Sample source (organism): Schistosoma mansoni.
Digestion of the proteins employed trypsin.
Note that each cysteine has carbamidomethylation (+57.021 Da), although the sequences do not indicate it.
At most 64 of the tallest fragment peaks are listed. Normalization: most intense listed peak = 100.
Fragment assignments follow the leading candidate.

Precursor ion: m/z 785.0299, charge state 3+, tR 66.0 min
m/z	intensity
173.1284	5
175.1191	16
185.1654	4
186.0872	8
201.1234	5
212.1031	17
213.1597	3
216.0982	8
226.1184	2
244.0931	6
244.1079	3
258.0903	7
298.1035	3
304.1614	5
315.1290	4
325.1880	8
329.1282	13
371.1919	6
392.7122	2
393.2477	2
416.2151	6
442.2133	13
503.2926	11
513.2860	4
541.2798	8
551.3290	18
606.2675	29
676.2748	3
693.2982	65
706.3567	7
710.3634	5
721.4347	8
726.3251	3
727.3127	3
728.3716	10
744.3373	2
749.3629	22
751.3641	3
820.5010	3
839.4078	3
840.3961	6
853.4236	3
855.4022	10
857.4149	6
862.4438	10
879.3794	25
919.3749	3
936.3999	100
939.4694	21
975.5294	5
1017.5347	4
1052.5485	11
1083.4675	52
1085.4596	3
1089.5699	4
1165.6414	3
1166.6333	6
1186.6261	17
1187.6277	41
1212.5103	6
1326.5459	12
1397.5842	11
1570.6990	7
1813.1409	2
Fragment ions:
- y(1), 175.12
- y(2), 304.16
- y(5), 606.27
- y(6), 693.30
- y(7), 879.38
- y(8), 936.40
- y(9), 1083.47
- y(10), 1212.51
- y(11), 1326.55
- y(12), 1397.58
- b(2), 201.12
- b(4), 416.22
- b(7), 744.34
- b(8), 857.41
- y(6)-NH3, 676.27
- y(8)-NH3, 919.37
- b(7)-H2O, 726.33
- b(7)-NH3, 727.31
- b(8)-H2O, 839.41
- b(8)-NH3, 840.40
- b(9)-NH3, 939.47
- a(2), 173.13
- int. LV-CO, 185.17
- int. AN, 186.09
- int. LV, 213.16
- int. NT, 216.10
- int. NE, 244.09
- int. GW, 244.11
- int. PC, 258.09
- int. ANE, 315.13
- int. PCA, 329.13
- int. PCAL, 442.21
- int. PCALV, 541.28
Sequence: LSNTPCALVANEFGWSGNMER (confidence 99%)
Modifications: only the fixed ones; Theoretical neutral mass: 2352.0627 Da; Backbone bonds with an ion: 14 of 20; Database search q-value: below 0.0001; Stretches of unproven order: L1-S2, N3-T4, P5-A7, G17-M19